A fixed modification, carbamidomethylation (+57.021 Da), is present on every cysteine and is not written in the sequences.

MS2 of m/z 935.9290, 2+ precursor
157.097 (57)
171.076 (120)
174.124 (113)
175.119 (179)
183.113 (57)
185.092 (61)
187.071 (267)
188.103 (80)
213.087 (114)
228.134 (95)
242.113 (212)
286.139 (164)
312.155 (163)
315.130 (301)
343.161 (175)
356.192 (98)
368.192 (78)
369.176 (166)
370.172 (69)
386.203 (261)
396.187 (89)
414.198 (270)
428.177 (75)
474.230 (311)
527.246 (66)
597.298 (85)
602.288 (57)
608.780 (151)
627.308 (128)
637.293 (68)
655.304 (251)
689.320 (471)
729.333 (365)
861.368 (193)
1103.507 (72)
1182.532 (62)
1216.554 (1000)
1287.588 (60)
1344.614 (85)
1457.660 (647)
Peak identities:
y1 +R	175.119
y4 +P(+15.99)GE	474.230
y6 +GA	602.288
y7 +S	689.320
y9 +GD	861.368
y12 +GGK	1103.507
y13 +P(+15.99)	1216.554
y13++	608.780
y14 +A	1287.588
y15 +G	1344.614
y16 +P(+15.99)	1457.660
y16++	729.333
b2 +GE	187.071
b3 +V	286.139
b4 +G	343.161
b5 +A	414.198
b6 +P(+15.99)	527.246
b8 +GA	655.304
b14	1182.532
b5-H2O	396.187
b8-H2O	637.293
a5	386.203
a8	627.308
internal-VG	157.097
internal-P(+15.99)G	171.076
internal-AP(+15.99)	185.092
internal-VGA	228.134
internal-GAP(+15.99)	242.113
internal-P(+15.99)GGK	356.192
First choice: GEVGAP(+15.99)GAP(+15.99)GGKGDSGAP(+15.99)GER, probability 0.75

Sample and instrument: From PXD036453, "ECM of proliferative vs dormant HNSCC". The study covers Homo sapiens and Mus musculus. The study characterizes the extracellular matrix composition of proliferative versus dormant head and neck squamous cell carcinoma (HEp3) xenografts to identify ECM niche components that instruct tumor cell dormancy. Tumors were decellularized to enrich insoluble ECM proteins, which were analysed by label-free proteomics. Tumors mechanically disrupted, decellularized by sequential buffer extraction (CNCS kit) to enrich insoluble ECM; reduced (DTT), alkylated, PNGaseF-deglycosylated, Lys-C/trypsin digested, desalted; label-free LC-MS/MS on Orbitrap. Recorded for this sample: strain: HEp3; material: tumor xenograft; health: head and neck squamous cell carcinoma; tumor state: proliferative; extract: decellularized ECM-enriched insoluble fraction. The proteins were cleaved with trypsin. The instrument was LTQ Orbitrap Velos.